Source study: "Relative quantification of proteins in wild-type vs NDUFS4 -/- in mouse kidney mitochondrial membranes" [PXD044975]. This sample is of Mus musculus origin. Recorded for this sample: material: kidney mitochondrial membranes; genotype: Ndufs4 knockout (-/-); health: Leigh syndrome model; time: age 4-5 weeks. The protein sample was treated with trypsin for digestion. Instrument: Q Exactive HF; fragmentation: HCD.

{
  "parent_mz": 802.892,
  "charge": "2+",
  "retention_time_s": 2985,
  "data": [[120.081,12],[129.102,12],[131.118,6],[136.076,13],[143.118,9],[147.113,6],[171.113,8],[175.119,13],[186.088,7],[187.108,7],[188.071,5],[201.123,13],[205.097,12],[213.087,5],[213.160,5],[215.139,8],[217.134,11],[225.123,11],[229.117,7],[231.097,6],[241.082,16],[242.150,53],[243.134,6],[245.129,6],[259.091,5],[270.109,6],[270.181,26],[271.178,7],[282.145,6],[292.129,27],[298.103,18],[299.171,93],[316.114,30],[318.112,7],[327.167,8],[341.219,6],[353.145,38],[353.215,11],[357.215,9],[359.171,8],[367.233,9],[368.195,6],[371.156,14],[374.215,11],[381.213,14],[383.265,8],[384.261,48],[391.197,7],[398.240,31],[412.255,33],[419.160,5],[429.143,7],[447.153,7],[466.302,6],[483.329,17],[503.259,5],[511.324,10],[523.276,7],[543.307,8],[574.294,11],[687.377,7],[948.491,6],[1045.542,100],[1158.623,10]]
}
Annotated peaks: 120.081 imm. F; 175.119 y1; 231.097 a2; 241.082 b2-18; 259.091 b2; 298.103 b3-18; 299.171 internal NLA; 316.114 b3; 318.112 internal EGM; 359.171 internal PFN; 374.215 y3; 419.160 a4; 429.143 b4-18; 447.153 b4; 503.259 y4; 523.276 y9^2; 574.294 y5; 687.377 y6; 948.491 y8; 1045.542 y9; 1158.623 y10
Top hit: EEGMLPFNLAEAQR
Confidence in the match: 0.99
PTMs: none | Molecular formula: C69H109N19O23S | Calculated monoisotopic mass: 1603.7664 Da | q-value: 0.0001 | Species: Mus musculus | Observed mass: 1603.769 Da | Residues whose order the peaks leave open: F7-N8, A12-Q13